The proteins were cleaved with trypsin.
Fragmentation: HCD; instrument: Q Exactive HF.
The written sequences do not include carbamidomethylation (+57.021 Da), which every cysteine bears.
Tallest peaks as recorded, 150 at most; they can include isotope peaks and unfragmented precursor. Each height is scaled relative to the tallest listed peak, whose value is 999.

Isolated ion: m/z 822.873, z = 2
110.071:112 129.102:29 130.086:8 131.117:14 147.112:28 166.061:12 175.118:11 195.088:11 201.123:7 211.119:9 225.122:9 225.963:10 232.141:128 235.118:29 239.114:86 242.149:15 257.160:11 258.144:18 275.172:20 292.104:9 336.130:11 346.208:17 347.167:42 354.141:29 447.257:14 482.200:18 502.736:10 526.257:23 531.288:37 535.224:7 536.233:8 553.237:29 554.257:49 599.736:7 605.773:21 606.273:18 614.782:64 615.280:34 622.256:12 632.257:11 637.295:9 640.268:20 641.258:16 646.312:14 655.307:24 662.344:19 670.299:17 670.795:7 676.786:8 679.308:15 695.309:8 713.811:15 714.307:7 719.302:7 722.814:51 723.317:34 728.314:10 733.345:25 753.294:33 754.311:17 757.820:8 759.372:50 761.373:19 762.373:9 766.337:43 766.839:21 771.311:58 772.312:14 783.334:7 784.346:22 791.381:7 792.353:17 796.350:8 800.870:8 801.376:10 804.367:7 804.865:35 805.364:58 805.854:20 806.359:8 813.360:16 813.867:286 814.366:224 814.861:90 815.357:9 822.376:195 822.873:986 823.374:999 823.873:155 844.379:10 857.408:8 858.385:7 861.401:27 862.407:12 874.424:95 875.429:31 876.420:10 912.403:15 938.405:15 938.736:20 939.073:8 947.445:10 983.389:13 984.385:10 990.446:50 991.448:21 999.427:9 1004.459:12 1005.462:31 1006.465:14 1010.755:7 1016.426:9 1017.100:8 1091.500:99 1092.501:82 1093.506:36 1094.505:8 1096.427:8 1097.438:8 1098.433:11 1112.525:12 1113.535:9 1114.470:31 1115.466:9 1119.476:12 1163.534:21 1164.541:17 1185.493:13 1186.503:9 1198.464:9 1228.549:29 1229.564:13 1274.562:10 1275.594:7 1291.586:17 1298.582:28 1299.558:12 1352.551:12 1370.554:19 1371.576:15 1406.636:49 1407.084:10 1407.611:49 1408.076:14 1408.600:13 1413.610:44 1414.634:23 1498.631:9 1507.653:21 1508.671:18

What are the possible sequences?
HTDQASMPDNTTAQK
Assignment confidence: 0.90

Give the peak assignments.
823.374 [p^2 M+1] | 822.873 [p^2] | 813.867 [p-H2O^2] | 814.366 [p-H2O^2 M+1] | 823.873 [p^2 M+2] | 110.071 [immonium H] | 874.424 [y8] | 814.861 [p-H2O^2 M+2] | 239.114 [b2] | 771.311 [b7] | 759.372 [y7-H2O] | 1406.636 [y13] | 753.294 [b7-H2O] | 1005.462 [y9] | 875.429 [y8 M+1] | 354.141 [b3] | 553.237 [b5] | 129.102 [y1-H2O] | 147.112 [y1] | 1507.653 [y14] | 1163.534 [y11] | 275.172 [y2] | 640.268 [b6] | 662.344 [y6] | 1370.554 [b13] | 482.200 [b4] | 258.144 [y2-NH3] | 1164.541 [y11 M+1] | 1291.586 [y12] | 346.208 [y3] | 641.258 [b12-H2O^2] | 646.312 [y12^2] | 1006.465 [y9 M+1] | 447.257 [y4] | 772.312 [b7 M+1] | 983.389 [b9] | 1352.551 [b13-H2O] | 622.256 [b6-H2O] | 336.130 [b3-H2O] | 257.160 [y2-H2O] | 1098.433 [b10 M+1] | 1274.562 [y12-NH3] | 984.385 [b9 M+1] | 1198.464 [b11] | 1498.631 [b14] | 637.295 [y12-H2O^2] | 211.119 [a2] | 815.357 [p-H2O^2 M+3] | 1097.438 [b10] | 130.086 [y1-NH3] | 676.786 [b13-H2O^2] | 695.309 [y13-NH3^2] | 857.408 [y8-NH3] | 535.224 [b5-H2O] | 599.736 [b11^2]

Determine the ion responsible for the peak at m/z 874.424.
Assignment for m/z 874.424: y8, i.e. the last 8 residues (PDNTTAQK), charge 1+.

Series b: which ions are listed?
b2, b3, b4, b5, b6, b7, b9, b10, b11, b13 and b14.

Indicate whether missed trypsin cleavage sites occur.
Missed cleavages: none.

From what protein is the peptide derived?
Myosin-9 (LOC118288546, A0A8D3C8L3), residues 379 to 393; the same sequence is also encoded elsewhere (other genes: 1).